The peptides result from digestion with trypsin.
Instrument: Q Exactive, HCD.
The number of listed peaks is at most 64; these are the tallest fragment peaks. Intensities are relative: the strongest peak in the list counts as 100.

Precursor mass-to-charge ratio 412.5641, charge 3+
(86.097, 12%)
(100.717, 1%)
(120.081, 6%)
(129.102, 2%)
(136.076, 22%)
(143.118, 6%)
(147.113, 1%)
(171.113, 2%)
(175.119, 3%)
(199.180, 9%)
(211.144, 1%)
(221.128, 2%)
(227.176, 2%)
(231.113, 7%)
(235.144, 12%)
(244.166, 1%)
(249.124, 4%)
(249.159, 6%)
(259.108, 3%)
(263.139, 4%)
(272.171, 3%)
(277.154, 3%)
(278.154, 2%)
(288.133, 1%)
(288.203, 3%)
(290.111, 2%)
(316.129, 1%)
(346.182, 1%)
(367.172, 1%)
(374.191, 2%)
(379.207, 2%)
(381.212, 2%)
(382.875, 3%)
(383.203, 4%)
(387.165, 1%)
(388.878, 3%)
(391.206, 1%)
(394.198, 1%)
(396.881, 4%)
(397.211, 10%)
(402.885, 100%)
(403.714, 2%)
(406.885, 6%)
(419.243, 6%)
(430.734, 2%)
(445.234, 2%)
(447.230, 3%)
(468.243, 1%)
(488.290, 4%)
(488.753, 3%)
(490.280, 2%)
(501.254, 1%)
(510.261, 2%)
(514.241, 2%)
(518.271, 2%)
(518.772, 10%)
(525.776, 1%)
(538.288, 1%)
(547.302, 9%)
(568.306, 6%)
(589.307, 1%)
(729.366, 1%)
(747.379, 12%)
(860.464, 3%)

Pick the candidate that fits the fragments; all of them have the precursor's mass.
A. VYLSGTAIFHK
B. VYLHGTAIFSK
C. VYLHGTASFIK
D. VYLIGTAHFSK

Answer: D
Matched b and y ions: 4 for A, 5 for B, 5 for C and 9 for D.

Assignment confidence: confident
Explained peaks: 86.097 = immonium L/I | 120.081 = immonium F | 129.102 = y1-18 | 136.076 = immonium Y | 147.113 = y1 | 235.144 = a2 | 263.139 = b2 | 367.172 = internal-GTAH | 374.191 = y7^2+ | 381.212 = y3 | 406.885 = precursor-17^3+ | 430.734 = y8^2+ | 518.271 = y4 | 589.307 = y5 | 729.366 = y7-18 | 747.379 = y7 | 860.464 = y8